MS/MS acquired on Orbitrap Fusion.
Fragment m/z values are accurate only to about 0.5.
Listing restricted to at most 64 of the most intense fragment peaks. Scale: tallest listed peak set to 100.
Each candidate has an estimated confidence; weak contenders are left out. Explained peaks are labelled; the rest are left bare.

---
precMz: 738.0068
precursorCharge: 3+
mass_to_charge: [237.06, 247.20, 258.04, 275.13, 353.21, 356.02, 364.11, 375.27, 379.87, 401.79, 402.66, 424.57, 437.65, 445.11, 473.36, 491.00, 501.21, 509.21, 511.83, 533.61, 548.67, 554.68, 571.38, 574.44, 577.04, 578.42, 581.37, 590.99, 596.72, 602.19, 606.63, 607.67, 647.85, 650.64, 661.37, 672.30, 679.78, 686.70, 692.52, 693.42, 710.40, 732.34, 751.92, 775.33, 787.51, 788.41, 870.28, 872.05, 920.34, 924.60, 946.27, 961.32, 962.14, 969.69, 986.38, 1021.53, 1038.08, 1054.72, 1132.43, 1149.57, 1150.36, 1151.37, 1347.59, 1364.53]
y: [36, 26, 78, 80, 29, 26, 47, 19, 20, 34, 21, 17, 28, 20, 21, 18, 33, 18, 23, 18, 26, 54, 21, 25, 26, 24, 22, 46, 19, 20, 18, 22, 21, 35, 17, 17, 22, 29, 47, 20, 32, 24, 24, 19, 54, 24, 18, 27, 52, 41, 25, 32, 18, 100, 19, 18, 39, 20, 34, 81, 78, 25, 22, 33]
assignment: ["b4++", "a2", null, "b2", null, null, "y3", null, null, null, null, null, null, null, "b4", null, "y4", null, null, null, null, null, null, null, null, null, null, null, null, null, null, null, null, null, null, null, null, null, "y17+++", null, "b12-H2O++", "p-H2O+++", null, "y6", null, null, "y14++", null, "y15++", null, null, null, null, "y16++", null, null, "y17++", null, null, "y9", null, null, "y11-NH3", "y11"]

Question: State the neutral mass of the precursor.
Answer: Applying (m/z − 1.00728) × 3 yields 2210.999 Da.

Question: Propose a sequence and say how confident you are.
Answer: HHVVHTHSKPYNC[Carbamidomethyl]NHC[Carbamidomethyl]GK
Conf.: 99%

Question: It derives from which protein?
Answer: Zinc finger protein 143 (ZNF143, P52747), residues 407 to 424.